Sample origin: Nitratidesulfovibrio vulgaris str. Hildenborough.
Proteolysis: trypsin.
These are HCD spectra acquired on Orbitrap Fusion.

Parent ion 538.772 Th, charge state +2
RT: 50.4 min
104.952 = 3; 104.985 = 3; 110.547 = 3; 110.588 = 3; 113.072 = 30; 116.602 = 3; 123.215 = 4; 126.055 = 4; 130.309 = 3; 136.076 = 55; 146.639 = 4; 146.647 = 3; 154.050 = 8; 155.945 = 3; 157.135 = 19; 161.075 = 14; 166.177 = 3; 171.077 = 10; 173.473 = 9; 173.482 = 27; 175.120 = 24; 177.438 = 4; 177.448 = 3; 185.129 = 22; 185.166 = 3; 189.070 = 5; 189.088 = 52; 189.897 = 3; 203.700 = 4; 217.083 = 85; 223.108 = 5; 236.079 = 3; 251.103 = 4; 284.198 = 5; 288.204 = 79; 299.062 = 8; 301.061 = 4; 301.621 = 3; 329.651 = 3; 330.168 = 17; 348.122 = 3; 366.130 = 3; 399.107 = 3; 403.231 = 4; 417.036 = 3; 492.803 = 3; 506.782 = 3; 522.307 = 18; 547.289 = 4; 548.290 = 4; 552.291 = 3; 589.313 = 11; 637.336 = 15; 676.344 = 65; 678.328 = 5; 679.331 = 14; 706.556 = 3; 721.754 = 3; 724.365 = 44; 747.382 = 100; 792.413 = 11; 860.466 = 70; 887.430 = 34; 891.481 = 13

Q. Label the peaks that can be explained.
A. 157.135 [int. IA-CO], 175.120 [y(1)+], 185.129 [int. IA], 189.088 [a(2)+], 217.083 [b(2)+], 288.204 [y(2)+], 330.168 [b(3)+], 403.231 [y(3)+], 589.313 [y(4)+], 676.344 [y(5)+], 747.382 [y(6)+], 860.466 [y(7)+]

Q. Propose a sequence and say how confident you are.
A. SEIASWDIR
Certainty: high

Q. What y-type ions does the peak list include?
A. y1, y2, y3, y4, y5, y6 and y7.

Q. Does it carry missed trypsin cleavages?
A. It has none.